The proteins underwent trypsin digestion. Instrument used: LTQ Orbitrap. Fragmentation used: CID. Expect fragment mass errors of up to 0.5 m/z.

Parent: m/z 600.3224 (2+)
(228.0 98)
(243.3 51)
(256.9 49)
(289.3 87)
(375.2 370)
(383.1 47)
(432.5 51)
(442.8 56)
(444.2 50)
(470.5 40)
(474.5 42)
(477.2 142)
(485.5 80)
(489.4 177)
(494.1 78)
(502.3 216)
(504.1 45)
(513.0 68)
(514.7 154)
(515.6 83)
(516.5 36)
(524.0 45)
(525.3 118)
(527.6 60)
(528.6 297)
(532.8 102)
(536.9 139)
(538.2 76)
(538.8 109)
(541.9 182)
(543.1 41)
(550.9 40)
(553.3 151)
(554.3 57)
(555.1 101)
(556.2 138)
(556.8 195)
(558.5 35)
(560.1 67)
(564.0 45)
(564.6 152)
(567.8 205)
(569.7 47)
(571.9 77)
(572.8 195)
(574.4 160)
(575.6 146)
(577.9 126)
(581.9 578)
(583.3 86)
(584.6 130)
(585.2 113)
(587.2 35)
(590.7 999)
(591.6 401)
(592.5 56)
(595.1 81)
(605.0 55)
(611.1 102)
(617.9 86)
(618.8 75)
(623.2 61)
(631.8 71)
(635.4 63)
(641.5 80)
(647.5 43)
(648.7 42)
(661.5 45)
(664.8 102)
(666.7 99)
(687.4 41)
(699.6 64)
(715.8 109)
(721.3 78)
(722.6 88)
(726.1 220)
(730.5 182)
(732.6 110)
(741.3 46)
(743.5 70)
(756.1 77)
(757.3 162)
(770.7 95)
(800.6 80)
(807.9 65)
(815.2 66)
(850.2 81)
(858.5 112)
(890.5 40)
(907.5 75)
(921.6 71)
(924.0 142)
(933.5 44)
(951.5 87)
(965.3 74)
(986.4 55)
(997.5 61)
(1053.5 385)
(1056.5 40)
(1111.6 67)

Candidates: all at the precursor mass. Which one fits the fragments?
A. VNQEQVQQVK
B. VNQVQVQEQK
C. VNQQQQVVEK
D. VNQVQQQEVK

Answer: C

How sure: almost certain, 99%
Peak labels: 375.2 [y3] | 730.5 [y6] | 858.5 [y7] | 907.5 [b8-NH3] | 986.4 [y8] | 1053.5 [b9]